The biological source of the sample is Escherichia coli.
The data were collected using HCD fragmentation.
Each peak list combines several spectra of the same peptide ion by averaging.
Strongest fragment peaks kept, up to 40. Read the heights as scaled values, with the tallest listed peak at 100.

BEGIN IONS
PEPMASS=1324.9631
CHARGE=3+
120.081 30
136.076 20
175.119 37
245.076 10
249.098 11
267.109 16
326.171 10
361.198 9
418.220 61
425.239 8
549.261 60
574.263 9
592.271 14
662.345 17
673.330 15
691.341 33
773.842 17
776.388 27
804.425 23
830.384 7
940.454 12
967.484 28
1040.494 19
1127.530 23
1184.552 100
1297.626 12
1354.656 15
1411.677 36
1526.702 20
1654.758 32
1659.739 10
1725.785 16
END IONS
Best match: EHPDLVLYN(deam)GYDEIFASGLLAGADGGIGSTYNIMGWR
Reliability: high
Elemental formula: C179H262N44O57S
Calculated mass: 3971.8676 Da
Matched intensity: 98%
Backbone bonds with an ion: 22 of 36
Protein: N-acetylneuraminate lyase (nanA, P0A6L4)
Protein positions: 180-216
Stretches of unproven order: E1-H2, P3-L5, N9-E13, F15-L20, G22-A23, T30-Y31
Ion assignments:
  120.08 imm. F
  136.08 imm. Y
  175.12 y1
  245.08 int. DE
  249.10 b2-18
  267.11 b2
  326.17 int. PDL
  361.20 y2
  418.22 y3
  425.24 int. PDLV
  549.26 y4
  574.26 b5-18
  592.27 b5
  662.35 y5
  673.33 b6-18
  691.34 b6
  773.84 b13^2
  776.39 y6
  804.43 b7
  830.38 b14^2
  967.48 b8
  1040.49 y8
  1127.53 y9
  1184.55 y10
  1297.63 y11
  1354.66 y12
  1411.68 y13
  1526.70 y14
  1654.76 y16
  1659.74 b14
  1725.79 y17